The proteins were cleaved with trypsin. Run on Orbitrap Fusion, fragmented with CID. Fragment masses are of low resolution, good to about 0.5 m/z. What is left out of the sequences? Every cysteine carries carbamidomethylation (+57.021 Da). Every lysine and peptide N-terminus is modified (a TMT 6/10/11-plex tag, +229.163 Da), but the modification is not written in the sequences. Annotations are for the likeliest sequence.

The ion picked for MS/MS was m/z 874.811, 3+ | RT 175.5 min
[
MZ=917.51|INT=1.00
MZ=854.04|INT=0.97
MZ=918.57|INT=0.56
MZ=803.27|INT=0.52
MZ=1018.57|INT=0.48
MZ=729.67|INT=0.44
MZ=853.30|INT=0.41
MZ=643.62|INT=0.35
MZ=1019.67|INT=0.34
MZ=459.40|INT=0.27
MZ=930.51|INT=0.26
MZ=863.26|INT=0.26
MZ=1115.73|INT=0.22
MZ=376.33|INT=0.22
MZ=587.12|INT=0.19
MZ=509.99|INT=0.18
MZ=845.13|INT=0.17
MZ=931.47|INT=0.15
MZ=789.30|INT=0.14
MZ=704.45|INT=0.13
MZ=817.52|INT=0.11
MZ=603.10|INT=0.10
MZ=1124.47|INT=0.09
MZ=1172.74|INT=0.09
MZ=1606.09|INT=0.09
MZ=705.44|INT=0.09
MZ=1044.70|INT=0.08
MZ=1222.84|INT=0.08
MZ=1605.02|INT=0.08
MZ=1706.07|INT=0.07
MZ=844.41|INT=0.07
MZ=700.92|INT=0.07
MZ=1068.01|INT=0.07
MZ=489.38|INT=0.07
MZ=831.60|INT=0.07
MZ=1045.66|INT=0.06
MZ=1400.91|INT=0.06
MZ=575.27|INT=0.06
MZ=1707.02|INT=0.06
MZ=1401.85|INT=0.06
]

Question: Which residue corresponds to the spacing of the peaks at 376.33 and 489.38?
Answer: The gap equals 113.05 and corresponds to leucine or isoleucine (L/I), which has a residue mass of 113.08.

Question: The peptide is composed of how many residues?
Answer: Residue count: 19.

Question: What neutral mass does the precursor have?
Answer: It is 2621.411 Da, since (m/z − 1.00728) × 3 gives that value.

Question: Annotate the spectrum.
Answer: 376.33 = y1, 489.38 = y2, 705.44 = y4, 917.51 = y6, 459.40 = y6++, 1018.57 = y7, 509.99 = y7++, 1222.84 = y9, 575.27 = b3, 704.45 = b4, 817.52 = b5, 930.51 = b6, 1044.70 = b7, 1172.74 = b8, 587.12 = b8++, 643.62 = b9++, 1400.91 = b10, 700.92 = b10++, 729.67 = b11++, 1605.02 = b12, 803.27 = b12++, 1706.07 = b13, 853.30 = b13++, 1068.01 = b17++, 1124.47 = b18++, 603.10 = y9-H2O++, 844.41 = b13-H2O++, 918.57 = y6 isotope, 931.47 = b6 isotope, 1019.67 = y7 isotope, 1045.66 = b7 isotope, 1401.85 = b10 isotope, 1606.09 = b12 isotope, 1707.02 = b13 isotope

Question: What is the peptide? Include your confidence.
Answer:
* TMLELLNQLDGFTPDDTIK - 0.99

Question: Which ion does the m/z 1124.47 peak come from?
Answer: m/z 1124.47, ion b18++, the first 18 residues (TMLELLNQLDGFTPDDTI), charge 2+.